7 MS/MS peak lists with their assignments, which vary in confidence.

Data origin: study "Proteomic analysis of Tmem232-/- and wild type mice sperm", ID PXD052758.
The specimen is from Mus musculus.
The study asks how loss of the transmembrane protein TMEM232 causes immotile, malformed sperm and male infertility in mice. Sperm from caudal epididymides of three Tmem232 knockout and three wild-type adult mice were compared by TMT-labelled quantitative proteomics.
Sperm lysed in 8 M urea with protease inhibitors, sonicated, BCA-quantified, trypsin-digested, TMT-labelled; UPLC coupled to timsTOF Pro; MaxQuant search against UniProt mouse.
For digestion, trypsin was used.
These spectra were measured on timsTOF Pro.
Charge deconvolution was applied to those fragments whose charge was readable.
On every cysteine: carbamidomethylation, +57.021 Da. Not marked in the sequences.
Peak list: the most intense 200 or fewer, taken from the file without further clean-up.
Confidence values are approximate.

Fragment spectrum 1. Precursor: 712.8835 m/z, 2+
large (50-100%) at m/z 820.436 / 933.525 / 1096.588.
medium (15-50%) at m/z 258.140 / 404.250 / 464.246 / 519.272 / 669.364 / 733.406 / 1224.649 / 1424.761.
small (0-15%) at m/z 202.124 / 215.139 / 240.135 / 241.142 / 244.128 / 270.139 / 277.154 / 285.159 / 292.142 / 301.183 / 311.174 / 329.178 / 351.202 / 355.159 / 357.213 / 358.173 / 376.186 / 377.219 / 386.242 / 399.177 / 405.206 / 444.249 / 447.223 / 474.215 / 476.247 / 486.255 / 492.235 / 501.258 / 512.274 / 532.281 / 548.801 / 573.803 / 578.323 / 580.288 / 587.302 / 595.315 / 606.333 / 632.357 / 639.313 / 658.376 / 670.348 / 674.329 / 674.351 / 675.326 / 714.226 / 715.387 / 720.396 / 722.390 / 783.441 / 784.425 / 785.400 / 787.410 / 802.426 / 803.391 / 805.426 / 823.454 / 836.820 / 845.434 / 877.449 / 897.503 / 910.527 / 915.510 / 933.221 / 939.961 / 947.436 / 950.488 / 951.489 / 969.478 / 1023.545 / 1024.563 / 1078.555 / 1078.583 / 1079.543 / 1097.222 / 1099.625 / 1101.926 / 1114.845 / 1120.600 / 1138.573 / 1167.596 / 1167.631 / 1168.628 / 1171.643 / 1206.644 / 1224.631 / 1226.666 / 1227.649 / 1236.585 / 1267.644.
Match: SLGAYISTLDKEK
Confidence in the match: 99%
Modified residues: none | Molecular formula: C63H105N15O22 | From protein: Pyridoxal-dependent decarboxylase domain-containing protein 1 (Pdxdc1, Q99K01) | Residues the ladder does not order: K11-K13
Ions assigned:
215.139,TL internal
240.135,b3-H2O
244.128,DK internal
258.140,b3
277.154,YI internal
311.174,b4-H2O
329.178,b4
357.213,LDK internal
386.242,y3-H2O
404.250,y3
464.246,a5
486.255,LDKE internal
492.235,b5
501.258,y4-H2O
519.272,y4
548.801,y9 2+
632.357,y5
669.364,y12 2+
674.351,b7-H2O
715.387,y6-H2O
733.406,y6
802.426,y7-H2O
820.436,y7
915.510,y8-H2O
933.525,y8
1078.583,y9-H2O
1079.543,y9-NH3
1096.588,y9
1167.631,y10
1168.628,y10 isotope
1206.644,y11-H2O
1224.649,y11
1424.761,prec

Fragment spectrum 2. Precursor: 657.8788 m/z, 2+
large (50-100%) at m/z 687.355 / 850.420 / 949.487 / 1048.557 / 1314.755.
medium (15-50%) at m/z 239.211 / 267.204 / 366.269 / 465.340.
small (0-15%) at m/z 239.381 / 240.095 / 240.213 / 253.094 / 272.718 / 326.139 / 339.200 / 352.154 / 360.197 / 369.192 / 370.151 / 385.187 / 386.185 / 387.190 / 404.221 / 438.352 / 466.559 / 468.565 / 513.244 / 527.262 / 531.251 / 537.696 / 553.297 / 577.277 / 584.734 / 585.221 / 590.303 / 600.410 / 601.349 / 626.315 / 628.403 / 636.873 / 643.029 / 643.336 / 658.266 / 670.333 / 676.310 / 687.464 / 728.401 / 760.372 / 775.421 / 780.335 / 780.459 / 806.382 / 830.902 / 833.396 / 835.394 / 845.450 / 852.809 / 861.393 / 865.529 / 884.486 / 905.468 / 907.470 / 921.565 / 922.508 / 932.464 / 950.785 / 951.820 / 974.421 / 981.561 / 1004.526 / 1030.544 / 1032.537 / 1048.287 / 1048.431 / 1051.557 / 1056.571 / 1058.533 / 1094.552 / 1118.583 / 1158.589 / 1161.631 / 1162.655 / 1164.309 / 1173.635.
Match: [Delta:H(2)C(2)]-LLIVYPWTQR
Confidence in the match: 85%
Modified residues: an acetaldehyde adduct on the N-terminus | Residues the ladder does not order: L1-I3, T8-R10
Ions assigned:
366.269,b3
385.187,PWT internal
387.190,y3-NH3
404.221,y3
465.340,b4
513.244,PWTQ internal
590.303,y4
600.410,a5
628.403,b5
670.333,y5-NH3
687.355,y5
833.396,y6-NH3
850.420,y6
932.464,y7-NH3
949.487,y7
1314.755,prec

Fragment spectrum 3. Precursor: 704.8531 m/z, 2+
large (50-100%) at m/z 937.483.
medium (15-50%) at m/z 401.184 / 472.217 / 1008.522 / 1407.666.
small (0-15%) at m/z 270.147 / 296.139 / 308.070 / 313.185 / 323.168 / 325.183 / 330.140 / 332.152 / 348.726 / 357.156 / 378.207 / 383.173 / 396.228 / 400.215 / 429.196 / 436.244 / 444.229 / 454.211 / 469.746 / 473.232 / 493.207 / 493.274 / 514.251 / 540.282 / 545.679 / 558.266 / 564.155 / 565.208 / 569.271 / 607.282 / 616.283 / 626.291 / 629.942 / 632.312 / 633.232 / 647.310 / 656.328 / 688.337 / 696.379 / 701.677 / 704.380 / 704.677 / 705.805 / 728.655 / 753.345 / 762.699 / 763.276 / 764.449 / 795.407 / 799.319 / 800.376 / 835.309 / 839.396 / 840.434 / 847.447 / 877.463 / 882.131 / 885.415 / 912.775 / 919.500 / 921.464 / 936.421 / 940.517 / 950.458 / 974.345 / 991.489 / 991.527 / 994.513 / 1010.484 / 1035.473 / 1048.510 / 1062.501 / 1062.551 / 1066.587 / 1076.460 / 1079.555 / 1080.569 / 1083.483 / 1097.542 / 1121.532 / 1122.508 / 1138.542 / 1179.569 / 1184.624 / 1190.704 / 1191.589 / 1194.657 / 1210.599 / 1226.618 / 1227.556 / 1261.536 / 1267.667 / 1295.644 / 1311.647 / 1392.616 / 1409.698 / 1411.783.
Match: PTMAAPGSPSLSHR
Confidence in the match: 99%
Modified residues: none | Molecular formula: C59H97N19O19S | From protein: Tensin-1 (Tns1, E9Q0S6) | Residues the ladder does not order: P9-L11, H13-R14
Ions assigned:
383.173,b4-H2O
401.184,b4
444.229,a5
454.211,b5-H2O
472.217,b5
540.282,y11 2+
569.271,b6
626.291,b7
656.328,y13 2+
696.379,y6
840.434,y8
937.483,y9
991.489,y10-NH3
1008.522,y10
1010.484,b11
1079.555,y11
1097.542,b12
1210.599,y12
1311.647,y13

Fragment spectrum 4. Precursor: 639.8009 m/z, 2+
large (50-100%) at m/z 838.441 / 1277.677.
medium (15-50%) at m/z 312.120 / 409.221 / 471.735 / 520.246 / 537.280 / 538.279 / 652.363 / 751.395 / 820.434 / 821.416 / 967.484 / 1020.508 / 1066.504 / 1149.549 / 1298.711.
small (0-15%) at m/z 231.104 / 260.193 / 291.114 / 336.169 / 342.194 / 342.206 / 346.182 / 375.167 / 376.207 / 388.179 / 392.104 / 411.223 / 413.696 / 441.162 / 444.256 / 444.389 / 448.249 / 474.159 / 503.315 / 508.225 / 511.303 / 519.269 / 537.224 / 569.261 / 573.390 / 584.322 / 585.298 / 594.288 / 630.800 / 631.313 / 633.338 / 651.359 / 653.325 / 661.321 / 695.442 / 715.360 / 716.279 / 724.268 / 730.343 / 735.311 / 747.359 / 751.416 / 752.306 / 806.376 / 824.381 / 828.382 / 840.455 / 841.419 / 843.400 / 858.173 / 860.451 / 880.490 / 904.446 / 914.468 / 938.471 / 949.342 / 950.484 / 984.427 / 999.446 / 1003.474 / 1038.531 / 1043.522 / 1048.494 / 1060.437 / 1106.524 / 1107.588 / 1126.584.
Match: EE[Dehydrated]AESTLQSFR
Confidence in the match: 50%
Could also be: E[Dehydrated]EAESTLQSFR, probability 30%
Too few site-determining ions to place the modification firmly.
From protein: Vimentin (Vim, P20152)
Ions assigned (best match):
312.120,b3
376.207,y6 2+
409.221,y3
441.162,b4
519.269,y4-H2O
520.246,y4-NH3
537.280,y4
630.800,prec-H2O 2+
633.338,y5-NH3
751.416,y6
820.434,y7-H2O
821.416,y7-NH3
838.441,y7
967.484,y8
1020.508,y9-H2O
1038.531,y9
1149.549,y10

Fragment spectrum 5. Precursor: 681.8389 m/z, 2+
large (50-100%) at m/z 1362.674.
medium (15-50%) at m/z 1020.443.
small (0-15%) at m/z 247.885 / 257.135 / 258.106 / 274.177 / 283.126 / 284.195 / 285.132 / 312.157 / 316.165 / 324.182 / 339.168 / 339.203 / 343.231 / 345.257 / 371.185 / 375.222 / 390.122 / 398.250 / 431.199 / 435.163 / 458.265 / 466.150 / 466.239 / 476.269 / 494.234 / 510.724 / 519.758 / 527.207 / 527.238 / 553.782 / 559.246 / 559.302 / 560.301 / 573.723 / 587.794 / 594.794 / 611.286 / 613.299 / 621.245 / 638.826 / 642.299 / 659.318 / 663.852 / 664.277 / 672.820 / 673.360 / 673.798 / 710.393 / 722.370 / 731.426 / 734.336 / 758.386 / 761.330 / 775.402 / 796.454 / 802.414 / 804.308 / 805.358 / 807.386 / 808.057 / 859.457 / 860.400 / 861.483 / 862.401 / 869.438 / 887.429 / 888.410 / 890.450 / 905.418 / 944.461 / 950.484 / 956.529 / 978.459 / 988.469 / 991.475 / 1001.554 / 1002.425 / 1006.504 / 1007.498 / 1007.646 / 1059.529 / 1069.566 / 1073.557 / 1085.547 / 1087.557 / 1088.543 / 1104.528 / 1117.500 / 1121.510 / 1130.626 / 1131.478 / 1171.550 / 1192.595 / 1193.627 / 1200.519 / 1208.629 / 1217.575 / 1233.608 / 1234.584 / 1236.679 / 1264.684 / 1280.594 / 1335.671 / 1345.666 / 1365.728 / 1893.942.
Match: [Delta:H(2)C(2)]-SGSVHFYTDPVK
Confidence in the match: 85%
Modified residues: an acetaldehyde adduct on the N-terminus | Residues the ladder does not order: S1-G2, V11-K12
Ions assigned:
258.106,b3
312.157,DPV internal
339.168,b4-H2O
343.231,y3
458.265,y4
466.239,a5
494.234,b5
510.724,b9 2+
559.246,b10 2+
559.302,y5
587.794,y10-H2O 2+
672.820,prec-H2O 2+
722.370,y6
869.438,y7
905.418,b8
988.469,y8-H2O
1002.425,b9-H2O
1006.504,y8
1020.443,b9
1087.557,y9-H2O
1088.543,y9-NH3
1117.500,b10
1192.595,y10
1362.674,prec

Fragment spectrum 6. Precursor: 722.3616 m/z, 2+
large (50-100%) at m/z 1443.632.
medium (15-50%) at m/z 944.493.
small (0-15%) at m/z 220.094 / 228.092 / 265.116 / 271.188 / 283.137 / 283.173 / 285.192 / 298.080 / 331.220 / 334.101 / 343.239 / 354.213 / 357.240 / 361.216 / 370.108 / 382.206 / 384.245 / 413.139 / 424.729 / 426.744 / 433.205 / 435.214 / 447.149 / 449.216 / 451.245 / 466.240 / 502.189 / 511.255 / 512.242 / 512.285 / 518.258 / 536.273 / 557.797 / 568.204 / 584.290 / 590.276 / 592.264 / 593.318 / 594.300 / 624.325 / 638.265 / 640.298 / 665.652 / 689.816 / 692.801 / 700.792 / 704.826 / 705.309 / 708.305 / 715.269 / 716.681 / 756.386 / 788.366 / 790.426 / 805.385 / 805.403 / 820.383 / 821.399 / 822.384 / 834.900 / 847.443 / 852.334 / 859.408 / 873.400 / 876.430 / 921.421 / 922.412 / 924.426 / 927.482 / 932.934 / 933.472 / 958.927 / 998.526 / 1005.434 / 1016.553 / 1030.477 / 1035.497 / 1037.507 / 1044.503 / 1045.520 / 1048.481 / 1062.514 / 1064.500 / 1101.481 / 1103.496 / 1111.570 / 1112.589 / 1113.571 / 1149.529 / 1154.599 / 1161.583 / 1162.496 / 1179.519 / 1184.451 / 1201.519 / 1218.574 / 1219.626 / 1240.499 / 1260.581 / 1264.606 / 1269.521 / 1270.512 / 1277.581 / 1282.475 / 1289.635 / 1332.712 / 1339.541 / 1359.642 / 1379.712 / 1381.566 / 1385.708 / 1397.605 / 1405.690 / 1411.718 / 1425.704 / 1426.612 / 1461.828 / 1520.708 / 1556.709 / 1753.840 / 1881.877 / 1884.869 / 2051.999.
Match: GPAGVELN[Deamidated]SM[Oxidation]QPVK
Confidence in the match: 60%
Could also be: GPAGVELNSM[Oxidation]Q[Deamidated]PVK, probability 5%
Too few site-determining ions to place the modification firmly.
Ions assigned (best match):
283.137,b4
343.239,y3
354.213,a5
382.206,b5
511.255,b6
624.325,b7
756.386,y7-CH4SO
820.383,y7
933.472,y8
1044.503,y9-H2O
1062.514,y9
1101.481,b11
1154.599,y11-CH4SO
1161.583,y10
1289.635,y12

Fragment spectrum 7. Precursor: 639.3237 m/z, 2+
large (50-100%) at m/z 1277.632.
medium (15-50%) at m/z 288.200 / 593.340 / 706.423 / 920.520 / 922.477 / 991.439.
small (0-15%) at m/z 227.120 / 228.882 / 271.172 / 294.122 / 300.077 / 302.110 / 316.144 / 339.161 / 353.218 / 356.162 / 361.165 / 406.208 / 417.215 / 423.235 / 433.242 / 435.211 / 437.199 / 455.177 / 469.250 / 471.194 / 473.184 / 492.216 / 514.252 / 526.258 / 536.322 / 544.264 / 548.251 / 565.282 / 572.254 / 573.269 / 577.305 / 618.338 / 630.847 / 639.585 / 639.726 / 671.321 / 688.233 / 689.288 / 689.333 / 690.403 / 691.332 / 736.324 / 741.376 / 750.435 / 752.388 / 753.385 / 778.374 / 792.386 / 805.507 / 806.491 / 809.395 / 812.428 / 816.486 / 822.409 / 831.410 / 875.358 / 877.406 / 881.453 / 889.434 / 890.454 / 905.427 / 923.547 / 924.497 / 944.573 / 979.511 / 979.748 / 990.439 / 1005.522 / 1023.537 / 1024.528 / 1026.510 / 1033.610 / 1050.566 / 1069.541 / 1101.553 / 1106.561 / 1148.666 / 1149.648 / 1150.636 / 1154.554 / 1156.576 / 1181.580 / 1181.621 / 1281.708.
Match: [Delta:H(2)C(2)]-PMTLGYWDIR
Confidence in the match: 90%
Modified residues: an acetaldehyde adduct on the N-terminus | Residues the ladder does not order: W7-D8, I9-R10
Ions assigned:
227.120,a2
271.172,y2-NH3
288.200,y2
356.162,b3
469.250,b4
671.321,b6-H2O
689.333,b6
752.388,y5
809.395,y6
922.477,y7
990.439,b8
1005.522,y8-H2O
1023.537,y8
1154.554,y9
1277.632,prec